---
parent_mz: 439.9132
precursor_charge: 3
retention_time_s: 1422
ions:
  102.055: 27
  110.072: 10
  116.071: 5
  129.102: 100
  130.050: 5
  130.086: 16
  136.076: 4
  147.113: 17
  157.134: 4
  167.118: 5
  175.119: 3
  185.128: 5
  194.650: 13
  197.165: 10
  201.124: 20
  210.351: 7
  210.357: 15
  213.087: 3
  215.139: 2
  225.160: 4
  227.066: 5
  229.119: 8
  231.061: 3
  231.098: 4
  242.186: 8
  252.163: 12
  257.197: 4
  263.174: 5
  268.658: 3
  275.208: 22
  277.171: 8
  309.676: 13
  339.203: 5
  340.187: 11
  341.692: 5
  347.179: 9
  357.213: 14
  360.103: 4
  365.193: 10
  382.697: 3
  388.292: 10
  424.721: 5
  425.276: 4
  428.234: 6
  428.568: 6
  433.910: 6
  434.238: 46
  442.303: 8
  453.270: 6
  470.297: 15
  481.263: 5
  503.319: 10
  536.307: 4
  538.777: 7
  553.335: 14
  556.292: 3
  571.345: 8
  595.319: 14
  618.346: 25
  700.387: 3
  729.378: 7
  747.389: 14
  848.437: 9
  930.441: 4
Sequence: KLDLTEDDIKK
Estimated confidence: 0.99
Theoretical neutral mass: 1316.7187 Da
Precursor error: -0.7 ppm
Intensity explained: 82%
Bond coverage: 10 of 10
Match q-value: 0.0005
Protein match: Penicillin-binding protein 3 (pbpC, P42971)
Residues: 200-210
Species: Bacillus subtilis
Order not shown by the fragments: none
Explained peaks:
* 102.06 = Imm-E
* 129.10 = y1-H2O
* 130.09 = y1-NH3
* 147.11 = y1
* 194.65 = y3++
* 201.12 = internal LD-CO
* 213.09 = internal TE-H2O
* 215.14 = internal LT
* 225.16 = b2-NH3
* 229.12 = internal LD
* 231.06 = internal DD
* 231.10 = internal TE
* 242.19 = b2
* 252.16 = y4++
* 257.20 = y2-H2O
* 275.21 = y2
* 277.17 = b5-H2O++
* 309.68 = y5++
* 339.20 = b3-H2O
* 340.19 = b3-NH3
* 341.69 = b6-H2O++
* 357.21 = b3
* 360.10 = internal EDD
* 365.19 = y6-H2O++
* 388.29 = y3
* 424.72 = y7++
* 433.91 = prec-H2O+++
* 434.24 = prec-NH3+++
* 442.30 = a4
* 453.27 = b4-NH3
* 470.30 = b4
* 481.26 = y8++
* 503.32 = y4
* 538.78 = y9++
* 553.34 = b5-H2O
* 571.35 = b5
* 595.32 = y10++
* 618.35 = y5
* 700.39 = b6
* 729.38 = y6-H2O
* 747.39 = y6
* 848.44 = y7
* 930.44 = b8

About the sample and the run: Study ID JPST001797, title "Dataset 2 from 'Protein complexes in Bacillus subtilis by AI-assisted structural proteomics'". The origin of the sample is Bacillus subtilis subsp. subtilis str. 168. The sample: strain: 168; material: cell debris (insoluble fraction); treatment: in-cell crosslinking with DSSO; fraction: SCX 14. For digestion, trypsin was used. Recorded on Q Exactive HF.